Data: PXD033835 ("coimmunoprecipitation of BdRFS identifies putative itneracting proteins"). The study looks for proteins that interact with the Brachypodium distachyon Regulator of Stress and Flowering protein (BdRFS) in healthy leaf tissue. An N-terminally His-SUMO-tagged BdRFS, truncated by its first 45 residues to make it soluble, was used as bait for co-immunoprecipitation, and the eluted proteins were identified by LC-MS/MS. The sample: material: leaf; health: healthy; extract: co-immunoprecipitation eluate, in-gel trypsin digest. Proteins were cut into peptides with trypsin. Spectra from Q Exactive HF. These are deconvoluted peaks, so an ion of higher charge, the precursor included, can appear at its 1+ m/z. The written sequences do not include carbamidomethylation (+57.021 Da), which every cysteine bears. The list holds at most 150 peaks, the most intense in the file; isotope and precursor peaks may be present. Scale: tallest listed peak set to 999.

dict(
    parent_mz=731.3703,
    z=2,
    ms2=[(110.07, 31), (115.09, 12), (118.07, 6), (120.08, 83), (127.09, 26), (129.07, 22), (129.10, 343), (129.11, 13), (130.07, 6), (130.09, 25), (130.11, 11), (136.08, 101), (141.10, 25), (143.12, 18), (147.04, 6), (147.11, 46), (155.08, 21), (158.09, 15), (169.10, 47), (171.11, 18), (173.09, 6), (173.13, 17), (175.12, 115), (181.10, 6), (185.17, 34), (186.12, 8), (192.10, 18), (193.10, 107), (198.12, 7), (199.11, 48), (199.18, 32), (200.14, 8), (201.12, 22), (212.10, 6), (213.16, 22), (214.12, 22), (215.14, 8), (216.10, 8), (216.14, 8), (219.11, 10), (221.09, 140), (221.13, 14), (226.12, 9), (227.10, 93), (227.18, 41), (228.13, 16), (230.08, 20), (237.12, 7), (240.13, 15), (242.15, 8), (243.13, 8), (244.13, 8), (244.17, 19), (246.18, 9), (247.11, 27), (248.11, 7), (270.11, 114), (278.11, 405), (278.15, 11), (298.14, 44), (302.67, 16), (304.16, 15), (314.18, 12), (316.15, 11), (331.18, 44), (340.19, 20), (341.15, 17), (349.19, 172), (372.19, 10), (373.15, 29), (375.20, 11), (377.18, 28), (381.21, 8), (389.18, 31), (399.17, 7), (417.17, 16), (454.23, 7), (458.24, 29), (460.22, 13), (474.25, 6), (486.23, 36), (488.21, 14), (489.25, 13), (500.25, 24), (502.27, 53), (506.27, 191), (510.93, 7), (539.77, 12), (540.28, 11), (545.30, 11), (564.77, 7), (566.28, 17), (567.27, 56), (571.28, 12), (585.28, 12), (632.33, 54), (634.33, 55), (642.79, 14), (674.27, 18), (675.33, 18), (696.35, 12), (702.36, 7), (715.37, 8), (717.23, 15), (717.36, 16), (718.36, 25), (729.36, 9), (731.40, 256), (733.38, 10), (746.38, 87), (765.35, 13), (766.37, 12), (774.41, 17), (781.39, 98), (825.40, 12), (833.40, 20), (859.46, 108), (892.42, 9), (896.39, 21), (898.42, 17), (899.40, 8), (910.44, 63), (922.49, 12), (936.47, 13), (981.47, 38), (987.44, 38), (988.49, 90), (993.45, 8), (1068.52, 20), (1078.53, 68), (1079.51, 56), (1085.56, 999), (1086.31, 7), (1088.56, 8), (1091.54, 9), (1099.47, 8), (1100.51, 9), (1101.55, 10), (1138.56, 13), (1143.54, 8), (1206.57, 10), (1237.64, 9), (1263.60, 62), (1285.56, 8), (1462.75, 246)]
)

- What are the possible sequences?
  GYGVPELNSAVAER [99%]

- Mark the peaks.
  129.11 immonium R; 136.08 immonium Y; 143.12 AV-CO internal; 158.09 y1-NH3; 171.11 AV internal; 175.12 y1; 193.10 a2; 199.11 PE-CO internal; 200.14 LN-CO internal; 215.14 EL-CO internal; 221.09 b2; 227.10 PE internal; 228.13 LN internal; 242.15 AVA internal; 243.13 EL internal; 278.11 b3; 304.16 y2; 340.19 PEL internal; 349.19 a4; 372.19 NSAV internal; 375.20 y3; 377.18 b4; 545.30 y5; 632.33 y6; 729.36 y7-NH3; 746.38 y7; 859.46 y8; 988.49 b10; 1068.52 y10-NH3; 1085.56 y10

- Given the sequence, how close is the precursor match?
  Computed m/z 731.3703, giving +0.1 ppm error.

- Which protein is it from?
  Aminotransferase class I/classII large domain-containing protein (LOC100842390, I1IQP0), residues 132 to 145.

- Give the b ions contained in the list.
  b2, b3, b4 and b10.

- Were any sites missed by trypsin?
  It has none.